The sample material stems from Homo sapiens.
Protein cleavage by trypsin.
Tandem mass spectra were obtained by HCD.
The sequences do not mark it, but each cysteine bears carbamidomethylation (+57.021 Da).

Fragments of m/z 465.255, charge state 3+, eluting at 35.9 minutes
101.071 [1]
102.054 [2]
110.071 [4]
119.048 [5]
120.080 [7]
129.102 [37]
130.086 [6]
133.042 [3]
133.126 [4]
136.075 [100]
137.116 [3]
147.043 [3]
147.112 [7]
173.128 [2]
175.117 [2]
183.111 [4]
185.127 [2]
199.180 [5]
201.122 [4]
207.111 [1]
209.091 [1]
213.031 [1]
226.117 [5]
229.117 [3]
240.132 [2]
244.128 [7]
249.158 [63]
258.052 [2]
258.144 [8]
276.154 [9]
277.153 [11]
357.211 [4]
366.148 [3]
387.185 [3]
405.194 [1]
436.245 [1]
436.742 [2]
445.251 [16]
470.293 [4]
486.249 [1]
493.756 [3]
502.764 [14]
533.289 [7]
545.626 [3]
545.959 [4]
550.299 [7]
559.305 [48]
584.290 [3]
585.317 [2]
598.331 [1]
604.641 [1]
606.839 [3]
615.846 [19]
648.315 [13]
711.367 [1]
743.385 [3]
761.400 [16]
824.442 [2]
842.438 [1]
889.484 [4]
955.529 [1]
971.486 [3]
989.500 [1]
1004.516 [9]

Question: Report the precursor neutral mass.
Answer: That works out to 1392.743 Da: (m/z − 1.00728) × 3.

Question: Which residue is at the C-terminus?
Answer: K = lysine.

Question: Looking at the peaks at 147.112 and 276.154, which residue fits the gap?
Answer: The separation is 129.042, consistent with glutamate (E) at residue mass 129.043.

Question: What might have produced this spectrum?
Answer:
1. YILDKIDKEEK 99%

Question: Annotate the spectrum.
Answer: 102.054 imm(E); 129.102 y1-H2O; 130.086 y1-NH3; 136.075 imm(Y); 147.112 y1; 201.122 int. LD-CO; 229.117 int. LD; 244.128 int. DK; 249.158 a2; 258.144 y2-H2O; 276.154 y2; 277.153 b2; 357.211 int. LDK; 387.185 y3-H2O; 405.194 y3; 436.245 y7-H2O^2; 436.742 y7-NH3^2; 445.251 y7^2; 470.293 int. ILDK; 486.249 int. IDKE; 493.756 y8-H2O^2; 502.764 y8^2; 533.289 y4; 550.299 y9-H2O^2; 559.305 y9^2; 606.839 y10-H2O^2; 615.846 y10^2; 648.315 y5; 743.385 y6-H2O; 761.400 y6; 1004.516 y8

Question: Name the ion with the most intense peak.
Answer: Ion: imm(Y). m/z: 136.075. Corresponds to the immonium ion of tyrosine.